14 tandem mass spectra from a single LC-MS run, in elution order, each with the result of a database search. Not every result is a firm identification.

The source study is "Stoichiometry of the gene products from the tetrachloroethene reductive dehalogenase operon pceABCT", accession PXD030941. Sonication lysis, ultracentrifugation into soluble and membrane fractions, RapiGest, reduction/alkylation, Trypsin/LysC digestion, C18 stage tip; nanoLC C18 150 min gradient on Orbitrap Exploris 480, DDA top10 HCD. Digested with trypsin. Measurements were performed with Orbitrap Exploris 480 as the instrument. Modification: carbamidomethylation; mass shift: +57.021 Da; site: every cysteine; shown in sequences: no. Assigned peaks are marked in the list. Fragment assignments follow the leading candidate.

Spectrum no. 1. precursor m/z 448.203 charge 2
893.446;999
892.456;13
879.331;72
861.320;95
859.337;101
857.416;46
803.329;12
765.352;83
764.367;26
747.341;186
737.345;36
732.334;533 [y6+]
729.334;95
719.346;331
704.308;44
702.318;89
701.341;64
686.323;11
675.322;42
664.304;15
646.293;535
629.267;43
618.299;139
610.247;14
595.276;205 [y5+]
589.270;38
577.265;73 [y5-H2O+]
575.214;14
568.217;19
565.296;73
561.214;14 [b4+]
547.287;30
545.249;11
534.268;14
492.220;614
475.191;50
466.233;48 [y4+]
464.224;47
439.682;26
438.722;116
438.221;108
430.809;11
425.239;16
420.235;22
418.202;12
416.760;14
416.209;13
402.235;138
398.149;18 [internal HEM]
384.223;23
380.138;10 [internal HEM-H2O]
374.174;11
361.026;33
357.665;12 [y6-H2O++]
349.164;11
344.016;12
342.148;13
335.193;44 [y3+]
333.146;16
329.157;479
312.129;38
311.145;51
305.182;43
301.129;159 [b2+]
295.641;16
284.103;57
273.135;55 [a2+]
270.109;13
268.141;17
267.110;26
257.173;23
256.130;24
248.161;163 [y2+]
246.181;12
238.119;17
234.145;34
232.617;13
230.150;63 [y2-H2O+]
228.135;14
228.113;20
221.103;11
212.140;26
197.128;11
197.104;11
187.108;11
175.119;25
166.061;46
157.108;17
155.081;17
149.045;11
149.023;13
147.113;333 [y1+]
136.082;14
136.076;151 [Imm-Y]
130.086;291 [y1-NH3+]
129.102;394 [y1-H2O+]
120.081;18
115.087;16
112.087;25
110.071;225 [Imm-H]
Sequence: YHEMSTK
Confidence: very high
Modifications: none | Molecular formula: C38H58N10O13S | Calculated monoisotopic mass: 894.3906 Da | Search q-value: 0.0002 | Measured neutral mass: 894.391 Da | Residues whose order the peaks leave open: none

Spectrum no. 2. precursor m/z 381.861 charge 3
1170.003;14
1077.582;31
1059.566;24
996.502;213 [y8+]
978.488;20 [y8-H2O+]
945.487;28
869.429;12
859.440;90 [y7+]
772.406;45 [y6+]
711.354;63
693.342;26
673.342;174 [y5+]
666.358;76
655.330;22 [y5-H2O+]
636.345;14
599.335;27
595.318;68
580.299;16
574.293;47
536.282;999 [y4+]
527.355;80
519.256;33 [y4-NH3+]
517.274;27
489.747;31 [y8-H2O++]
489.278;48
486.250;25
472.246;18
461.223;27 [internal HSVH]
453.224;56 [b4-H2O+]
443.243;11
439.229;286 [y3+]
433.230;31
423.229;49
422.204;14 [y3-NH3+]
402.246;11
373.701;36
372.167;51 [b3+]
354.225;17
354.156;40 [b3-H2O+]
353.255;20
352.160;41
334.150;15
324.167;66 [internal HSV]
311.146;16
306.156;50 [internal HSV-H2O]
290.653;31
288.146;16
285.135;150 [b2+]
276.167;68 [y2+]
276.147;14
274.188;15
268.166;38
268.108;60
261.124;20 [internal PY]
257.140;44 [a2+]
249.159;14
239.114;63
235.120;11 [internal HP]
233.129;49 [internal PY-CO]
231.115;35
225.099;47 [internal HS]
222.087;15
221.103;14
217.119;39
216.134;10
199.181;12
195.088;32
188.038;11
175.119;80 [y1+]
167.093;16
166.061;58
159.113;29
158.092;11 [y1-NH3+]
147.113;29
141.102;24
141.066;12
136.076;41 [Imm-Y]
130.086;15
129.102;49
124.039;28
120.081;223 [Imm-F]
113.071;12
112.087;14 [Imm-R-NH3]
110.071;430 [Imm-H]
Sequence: FHSVHPYTR
Confidence: very high
Modifications: none | Molecular formula: C53H74N16O13 | Calculated monoisotopic mass: 1142.5621 Da | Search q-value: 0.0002 | Measured neutral mass: 1142.561 Da | Residues whose order the peaks leave open: none

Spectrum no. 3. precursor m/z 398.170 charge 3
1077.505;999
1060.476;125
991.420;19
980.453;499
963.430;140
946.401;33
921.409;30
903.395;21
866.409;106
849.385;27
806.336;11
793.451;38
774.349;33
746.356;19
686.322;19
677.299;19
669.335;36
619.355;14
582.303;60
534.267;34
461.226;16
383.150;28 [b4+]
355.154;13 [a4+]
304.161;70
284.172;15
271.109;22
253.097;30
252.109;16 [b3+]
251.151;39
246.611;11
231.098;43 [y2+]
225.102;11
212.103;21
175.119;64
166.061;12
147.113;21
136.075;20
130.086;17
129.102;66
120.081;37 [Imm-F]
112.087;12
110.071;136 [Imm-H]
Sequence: HGGMHFGTHPD
Confidence: very low
Measured neutral mass: 1191.488 Da

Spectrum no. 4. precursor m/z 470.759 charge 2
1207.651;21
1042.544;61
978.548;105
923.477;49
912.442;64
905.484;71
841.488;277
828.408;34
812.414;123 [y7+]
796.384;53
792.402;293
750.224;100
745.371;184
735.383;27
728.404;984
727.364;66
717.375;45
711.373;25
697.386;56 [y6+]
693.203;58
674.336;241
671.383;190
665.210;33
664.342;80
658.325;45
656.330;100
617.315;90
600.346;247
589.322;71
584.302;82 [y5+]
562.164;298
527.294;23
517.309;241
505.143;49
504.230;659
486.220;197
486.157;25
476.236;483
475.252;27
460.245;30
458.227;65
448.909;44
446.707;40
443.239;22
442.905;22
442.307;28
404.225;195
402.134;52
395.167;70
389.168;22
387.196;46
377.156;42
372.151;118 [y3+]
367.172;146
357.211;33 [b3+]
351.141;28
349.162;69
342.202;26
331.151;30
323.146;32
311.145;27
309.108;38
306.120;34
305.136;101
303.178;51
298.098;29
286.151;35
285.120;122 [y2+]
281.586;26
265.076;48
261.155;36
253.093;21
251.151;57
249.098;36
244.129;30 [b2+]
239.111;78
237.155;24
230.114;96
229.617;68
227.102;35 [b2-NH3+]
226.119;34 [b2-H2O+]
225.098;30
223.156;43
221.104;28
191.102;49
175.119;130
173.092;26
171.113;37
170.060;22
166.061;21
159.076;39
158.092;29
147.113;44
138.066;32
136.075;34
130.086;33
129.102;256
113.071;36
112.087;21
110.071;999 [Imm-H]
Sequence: KDIIVSHE
Confidence: low
Measured neutral mass: 939.503 Da

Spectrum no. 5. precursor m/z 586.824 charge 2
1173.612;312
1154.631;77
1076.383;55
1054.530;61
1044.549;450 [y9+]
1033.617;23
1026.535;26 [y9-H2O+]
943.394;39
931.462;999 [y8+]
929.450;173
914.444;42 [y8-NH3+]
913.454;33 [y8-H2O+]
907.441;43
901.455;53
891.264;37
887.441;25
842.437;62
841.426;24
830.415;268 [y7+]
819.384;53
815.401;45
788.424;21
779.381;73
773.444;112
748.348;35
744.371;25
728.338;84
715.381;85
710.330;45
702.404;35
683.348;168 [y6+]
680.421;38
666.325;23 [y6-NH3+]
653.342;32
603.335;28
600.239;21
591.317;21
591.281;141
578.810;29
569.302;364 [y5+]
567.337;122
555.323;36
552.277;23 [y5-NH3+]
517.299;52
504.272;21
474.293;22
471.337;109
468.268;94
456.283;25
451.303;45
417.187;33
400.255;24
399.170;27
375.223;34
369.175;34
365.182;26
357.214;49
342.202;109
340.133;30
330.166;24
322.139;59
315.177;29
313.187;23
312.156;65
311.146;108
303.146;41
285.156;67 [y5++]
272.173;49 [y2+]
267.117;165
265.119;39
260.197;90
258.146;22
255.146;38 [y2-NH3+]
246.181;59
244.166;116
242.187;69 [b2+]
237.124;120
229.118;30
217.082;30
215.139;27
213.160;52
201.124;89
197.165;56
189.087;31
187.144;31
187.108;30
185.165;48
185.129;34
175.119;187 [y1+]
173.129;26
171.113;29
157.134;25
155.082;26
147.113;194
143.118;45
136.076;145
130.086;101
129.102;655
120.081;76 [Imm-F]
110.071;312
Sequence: KLTFNPEAPR
Confidence: very high
Modifications: none | Molecular formula: C53H85N15O15 | Calculated monoisotopic mass: 1171.6350 Da | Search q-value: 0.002 | Measured neutral mass: 1171.633 Da | Residues whose order the peaks leave open: P6-A8

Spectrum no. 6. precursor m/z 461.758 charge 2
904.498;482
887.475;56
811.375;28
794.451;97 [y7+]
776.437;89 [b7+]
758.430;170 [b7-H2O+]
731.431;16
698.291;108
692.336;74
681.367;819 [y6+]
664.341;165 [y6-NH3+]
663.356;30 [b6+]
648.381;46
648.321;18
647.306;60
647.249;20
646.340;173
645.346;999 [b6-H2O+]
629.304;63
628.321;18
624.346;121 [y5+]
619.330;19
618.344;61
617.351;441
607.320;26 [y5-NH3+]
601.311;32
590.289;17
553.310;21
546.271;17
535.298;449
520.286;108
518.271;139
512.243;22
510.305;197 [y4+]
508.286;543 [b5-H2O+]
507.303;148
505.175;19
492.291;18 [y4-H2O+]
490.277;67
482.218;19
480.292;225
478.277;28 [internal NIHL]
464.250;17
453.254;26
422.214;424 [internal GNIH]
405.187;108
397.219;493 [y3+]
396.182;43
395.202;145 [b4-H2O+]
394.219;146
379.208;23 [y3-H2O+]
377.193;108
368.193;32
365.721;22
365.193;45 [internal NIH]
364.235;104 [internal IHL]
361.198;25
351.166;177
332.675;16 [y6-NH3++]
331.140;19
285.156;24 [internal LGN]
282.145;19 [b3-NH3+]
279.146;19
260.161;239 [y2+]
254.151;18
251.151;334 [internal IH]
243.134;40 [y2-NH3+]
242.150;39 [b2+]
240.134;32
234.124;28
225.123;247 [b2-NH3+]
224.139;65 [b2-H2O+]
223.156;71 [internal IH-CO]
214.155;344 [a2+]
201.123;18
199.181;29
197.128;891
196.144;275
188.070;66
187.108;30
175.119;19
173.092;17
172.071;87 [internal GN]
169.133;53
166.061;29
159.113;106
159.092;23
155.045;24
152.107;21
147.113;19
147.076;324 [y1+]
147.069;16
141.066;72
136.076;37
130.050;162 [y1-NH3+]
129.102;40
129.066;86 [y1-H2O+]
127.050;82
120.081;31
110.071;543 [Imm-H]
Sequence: QLGNIHLQ
Confidence: very high
Modifications: none | Molecular formula: C40H67N13O12 | Calculated monoisotopic mass: 921.5032 Da | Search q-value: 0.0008 | Measured neutral mass: 921.501 Da | Residues whose order the peaks leave open: none

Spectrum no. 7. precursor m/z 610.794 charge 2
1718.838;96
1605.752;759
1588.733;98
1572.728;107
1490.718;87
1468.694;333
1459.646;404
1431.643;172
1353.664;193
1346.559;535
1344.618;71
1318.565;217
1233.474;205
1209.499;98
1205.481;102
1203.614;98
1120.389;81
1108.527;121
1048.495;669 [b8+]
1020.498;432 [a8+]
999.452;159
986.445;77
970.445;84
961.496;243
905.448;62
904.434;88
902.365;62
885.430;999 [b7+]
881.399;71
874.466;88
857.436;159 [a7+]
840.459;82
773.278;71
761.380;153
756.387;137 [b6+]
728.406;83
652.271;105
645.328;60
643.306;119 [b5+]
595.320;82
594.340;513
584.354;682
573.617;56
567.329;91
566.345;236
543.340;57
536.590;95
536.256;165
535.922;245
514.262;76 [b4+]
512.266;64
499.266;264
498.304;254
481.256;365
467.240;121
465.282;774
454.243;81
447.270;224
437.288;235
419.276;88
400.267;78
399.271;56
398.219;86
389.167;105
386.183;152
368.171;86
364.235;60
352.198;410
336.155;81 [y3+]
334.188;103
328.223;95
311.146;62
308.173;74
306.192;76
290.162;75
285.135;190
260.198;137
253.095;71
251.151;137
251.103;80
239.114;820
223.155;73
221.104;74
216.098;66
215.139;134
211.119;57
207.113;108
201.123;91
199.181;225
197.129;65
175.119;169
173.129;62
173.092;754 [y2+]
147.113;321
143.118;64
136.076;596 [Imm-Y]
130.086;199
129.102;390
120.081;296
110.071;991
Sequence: RIEDELEYPG
Confidence: very high
Modifications: none | Molecular formula: C53H81N13O20 | Calculated monoisotopic mass: 1219.5721 Da | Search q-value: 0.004 | Measured neutral mass: 1219.573 Da | Residues whose order the peaks leave open: R1-D4, P9-G10

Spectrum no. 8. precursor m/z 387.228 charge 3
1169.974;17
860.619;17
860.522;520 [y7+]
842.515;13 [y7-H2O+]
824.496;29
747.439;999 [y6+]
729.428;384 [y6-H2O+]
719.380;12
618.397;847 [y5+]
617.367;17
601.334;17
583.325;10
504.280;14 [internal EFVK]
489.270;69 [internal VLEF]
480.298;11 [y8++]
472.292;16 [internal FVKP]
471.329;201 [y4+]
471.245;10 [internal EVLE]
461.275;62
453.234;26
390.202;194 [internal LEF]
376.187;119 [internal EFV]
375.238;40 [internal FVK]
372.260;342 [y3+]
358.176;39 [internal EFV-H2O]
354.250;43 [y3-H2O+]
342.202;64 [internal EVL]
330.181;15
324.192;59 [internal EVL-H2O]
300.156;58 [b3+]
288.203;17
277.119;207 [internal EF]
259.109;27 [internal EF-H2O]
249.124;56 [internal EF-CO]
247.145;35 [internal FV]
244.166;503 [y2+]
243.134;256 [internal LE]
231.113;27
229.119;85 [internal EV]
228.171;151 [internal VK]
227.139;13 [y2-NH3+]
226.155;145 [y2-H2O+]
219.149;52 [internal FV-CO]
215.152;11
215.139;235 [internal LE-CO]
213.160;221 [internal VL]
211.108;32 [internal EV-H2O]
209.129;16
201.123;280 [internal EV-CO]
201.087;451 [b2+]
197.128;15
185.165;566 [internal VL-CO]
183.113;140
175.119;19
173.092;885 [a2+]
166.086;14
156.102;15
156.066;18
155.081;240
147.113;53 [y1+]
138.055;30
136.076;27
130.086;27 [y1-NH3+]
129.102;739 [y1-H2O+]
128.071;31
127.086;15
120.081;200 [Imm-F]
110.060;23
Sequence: AEVLEFVKPK
Confidence: very high
Modifications: none | Molecular formula: C55H90N12O15 | Calculated monoisotopic mass: 1158.6649 Da | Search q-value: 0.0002 | Measured neutral mass: 1158.662 Da | Residues whose order the peaks leave open: A1-E2

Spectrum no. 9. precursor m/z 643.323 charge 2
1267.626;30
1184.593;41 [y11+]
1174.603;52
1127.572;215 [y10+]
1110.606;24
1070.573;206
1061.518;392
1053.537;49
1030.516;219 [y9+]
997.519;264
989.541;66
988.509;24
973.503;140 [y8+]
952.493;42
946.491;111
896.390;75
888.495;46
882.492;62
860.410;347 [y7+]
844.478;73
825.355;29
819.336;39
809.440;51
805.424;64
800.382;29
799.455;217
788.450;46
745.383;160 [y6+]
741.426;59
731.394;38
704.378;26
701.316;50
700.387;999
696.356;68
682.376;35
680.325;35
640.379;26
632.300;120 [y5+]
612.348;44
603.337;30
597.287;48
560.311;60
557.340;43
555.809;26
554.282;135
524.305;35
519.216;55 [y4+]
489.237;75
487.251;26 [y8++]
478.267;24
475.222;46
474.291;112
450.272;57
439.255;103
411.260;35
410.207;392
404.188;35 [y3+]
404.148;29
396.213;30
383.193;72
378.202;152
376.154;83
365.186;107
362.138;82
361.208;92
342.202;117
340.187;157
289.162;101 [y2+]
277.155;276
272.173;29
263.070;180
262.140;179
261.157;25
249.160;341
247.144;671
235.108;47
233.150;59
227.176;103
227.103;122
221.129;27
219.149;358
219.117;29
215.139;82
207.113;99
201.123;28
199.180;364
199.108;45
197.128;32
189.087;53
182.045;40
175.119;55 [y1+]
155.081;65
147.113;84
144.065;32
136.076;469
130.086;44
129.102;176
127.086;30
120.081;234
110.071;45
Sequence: TGPGLDLLDDNR
Confidence: high
Modifications: none | Molecular formula: C53H88N16O21 | Calculated monoisotopic mass: 1284.6310 Da | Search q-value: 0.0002 | Measured neutral mass: 1284.631 Da | Residues whose order the peaks leave open: none

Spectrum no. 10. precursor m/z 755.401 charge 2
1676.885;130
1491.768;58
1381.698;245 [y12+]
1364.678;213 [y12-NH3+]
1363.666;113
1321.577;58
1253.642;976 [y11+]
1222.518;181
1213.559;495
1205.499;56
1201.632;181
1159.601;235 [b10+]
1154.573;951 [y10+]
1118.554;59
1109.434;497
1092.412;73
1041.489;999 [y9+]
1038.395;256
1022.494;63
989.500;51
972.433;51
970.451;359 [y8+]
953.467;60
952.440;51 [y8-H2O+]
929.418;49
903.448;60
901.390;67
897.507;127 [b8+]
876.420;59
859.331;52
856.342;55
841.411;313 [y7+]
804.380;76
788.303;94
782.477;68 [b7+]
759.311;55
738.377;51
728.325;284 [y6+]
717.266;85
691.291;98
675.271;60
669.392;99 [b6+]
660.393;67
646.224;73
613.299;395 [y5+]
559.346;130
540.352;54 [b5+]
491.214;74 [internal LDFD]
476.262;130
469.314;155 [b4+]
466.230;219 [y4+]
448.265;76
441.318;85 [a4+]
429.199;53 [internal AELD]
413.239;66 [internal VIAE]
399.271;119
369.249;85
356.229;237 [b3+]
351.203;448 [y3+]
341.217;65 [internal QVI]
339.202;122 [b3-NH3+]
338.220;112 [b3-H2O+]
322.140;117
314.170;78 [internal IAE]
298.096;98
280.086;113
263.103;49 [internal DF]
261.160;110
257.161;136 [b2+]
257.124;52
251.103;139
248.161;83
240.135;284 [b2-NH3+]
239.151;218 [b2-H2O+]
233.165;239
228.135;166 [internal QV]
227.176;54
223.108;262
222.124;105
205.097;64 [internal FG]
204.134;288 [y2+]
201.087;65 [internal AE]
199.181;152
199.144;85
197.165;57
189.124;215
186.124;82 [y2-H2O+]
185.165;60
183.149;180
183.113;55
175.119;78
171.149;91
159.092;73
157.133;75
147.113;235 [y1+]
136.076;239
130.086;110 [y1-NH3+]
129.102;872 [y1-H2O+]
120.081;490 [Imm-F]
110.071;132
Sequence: KQVIAELDFDFGK
Confidence: very high
Modifications: none | Molecular formula: C70H108N16O21 | Calculated monoisotopic mass: 1508.7875 Da | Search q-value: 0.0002 | Measured neutral mass: 1508.787 Da | Residues whose order the peaks leave open: none

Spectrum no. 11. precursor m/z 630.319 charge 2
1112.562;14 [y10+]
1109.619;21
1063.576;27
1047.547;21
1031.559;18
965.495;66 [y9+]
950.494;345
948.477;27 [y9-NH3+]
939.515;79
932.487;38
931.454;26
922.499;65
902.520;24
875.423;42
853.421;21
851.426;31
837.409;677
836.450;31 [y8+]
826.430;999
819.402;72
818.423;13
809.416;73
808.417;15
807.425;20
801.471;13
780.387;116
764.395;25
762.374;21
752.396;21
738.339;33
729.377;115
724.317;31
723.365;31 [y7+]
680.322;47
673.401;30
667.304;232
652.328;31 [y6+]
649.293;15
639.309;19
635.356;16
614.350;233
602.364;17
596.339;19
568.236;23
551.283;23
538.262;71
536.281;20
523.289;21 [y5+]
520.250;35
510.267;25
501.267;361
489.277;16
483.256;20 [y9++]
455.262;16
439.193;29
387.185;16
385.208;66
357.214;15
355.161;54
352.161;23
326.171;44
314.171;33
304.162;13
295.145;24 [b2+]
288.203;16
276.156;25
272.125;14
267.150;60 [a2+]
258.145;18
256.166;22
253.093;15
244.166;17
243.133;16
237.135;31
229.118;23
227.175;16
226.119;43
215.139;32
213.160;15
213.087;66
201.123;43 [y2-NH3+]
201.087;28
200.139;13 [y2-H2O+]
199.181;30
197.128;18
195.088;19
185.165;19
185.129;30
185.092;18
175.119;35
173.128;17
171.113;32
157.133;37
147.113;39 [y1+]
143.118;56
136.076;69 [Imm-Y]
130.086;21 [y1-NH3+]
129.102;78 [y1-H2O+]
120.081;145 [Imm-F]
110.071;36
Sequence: FFELAEYAAAK
Confidence: high
Modifications: none | Molecular formula: C61H86N12O17 | Calculated monoisotopic mass: 1258.6234 Da | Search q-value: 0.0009 | Measured neutral mass: 1258.623 Da | Residues whose order the peaks leave open: Y7-A10

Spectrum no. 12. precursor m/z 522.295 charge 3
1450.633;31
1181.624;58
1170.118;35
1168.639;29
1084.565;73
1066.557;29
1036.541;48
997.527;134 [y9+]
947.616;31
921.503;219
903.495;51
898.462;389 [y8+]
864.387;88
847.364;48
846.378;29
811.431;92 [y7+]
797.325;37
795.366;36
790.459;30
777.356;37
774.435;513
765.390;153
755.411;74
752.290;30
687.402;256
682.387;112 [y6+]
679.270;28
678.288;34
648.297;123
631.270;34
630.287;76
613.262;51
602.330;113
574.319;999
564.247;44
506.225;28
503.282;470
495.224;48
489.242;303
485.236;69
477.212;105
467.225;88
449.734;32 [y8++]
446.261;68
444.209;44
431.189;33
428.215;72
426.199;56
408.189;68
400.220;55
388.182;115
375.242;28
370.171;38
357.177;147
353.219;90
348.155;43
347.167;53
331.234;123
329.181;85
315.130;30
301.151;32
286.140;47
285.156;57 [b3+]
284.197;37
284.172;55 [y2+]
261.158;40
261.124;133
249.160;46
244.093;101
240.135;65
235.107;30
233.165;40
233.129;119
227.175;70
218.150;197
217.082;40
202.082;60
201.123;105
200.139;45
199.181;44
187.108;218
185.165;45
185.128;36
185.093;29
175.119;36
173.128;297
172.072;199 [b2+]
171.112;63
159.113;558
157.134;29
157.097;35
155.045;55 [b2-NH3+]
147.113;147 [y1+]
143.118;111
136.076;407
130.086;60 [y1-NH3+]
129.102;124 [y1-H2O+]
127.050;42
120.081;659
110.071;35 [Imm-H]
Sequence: GNLIGIVSEGDLLHK
Confidence: high
Modifications: none | Molecular formula: C69H117N19O22 | Calculated monoisotopic mass: 1563.8621 Da | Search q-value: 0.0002 | Measured neutral mass: 1563.863 Da | Residues whose order the peaks leave open: G1-N2, I4-I6, G10-L13

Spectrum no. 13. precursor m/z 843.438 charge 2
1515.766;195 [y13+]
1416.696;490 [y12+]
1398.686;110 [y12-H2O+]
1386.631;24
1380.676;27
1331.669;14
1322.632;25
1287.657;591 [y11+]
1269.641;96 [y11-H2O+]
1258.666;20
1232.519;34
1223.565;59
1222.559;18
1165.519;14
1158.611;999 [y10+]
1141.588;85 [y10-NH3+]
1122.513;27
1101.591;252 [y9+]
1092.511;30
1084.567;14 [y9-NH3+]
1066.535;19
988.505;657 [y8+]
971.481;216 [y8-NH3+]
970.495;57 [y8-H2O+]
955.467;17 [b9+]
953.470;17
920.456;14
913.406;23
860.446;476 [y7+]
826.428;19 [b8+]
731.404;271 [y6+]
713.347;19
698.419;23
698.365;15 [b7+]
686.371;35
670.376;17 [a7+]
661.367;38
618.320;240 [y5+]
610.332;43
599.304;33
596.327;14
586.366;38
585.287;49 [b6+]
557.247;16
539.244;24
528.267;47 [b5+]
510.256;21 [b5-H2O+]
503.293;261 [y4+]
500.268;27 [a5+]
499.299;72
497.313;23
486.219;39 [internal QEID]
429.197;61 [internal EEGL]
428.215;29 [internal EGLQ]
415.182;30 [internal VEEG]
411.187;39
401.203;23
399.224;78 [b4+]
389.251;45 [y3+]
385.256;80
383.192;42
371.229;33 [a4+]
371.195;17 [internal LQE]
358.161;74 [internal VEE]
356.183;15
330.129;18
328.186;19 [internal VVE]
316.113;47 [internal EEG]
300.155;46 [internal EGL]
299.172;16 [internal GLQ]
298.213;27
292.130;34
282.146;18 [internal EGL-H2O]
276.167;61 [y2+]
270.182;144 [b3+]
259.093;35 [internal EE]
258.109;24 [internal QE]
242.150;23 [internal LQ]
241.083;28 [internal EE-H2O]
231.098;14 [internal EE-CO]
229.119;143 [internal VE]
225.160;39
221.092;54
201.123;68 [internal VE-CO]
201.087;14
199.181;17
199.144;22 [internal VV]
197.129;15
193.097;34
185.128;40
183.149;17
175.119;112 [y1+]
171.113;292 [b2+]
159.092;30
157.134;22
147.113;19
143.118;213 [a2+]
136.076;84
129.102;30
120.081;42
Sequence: AVVEEGLQEIDNLTR
Confidence: very high
Modifications: none | Molecular formula: C71H120N20O27 | Calculated monoisotopic mass: 1684.8632 Da | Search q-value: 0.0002 | Measured neutral mass: 1684.861 Da | Residues whose order the peaks leave open: A1-V2

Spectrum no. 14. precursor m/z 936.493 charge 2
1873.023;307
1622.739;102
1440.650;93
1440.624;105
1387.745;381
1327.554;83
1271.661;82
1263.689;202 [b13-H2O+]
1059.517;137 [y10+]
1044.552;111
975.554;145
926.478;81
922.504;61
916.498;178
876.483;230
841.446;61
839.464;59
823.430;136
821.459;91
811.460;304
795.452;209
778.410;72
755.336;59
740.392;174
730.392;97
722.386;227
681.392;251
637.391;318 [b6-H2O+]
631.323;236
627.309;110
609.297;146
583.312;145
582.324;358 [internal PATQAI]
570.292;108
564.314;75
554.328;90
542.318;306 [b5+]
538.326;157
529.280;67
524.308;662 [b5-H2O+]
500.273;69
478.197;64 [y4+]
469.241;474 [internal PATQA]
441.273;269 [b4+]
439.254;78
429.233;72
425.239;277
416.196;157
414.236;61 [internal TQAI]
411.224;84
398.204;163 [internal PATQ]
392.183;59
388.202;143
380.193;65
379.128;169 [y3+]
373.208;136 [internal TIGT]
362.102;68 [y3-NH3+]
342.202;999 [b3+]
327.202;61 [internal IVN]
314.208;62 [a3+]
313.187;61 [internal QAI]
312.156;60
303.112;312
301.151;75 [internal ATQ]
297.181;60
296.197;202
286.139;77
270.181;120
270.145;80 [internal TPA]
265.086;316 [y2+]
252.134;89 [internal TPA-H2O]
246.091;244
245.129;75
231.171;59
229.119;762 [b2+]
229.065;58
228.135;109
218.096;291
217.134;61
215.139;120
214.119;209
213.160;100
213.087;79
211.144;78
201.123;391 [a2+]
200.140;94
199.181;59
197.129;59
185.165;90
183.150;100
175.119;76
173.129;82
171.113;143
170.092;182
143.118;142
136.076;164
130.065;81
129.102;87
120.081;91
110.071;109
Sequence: DLIVTIGTPATQAIVNMD
Confidence: high
Modifications: none | Molecular formula: C81H138N20O28S | Calculated monoisotopic mass: 1870.9710 Da | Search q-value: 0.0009 | Measured neutral mass: 1870.971 Da | Residues whose order the peaks leave open: D1-L2, I6-T8, P9-I14, M17-D18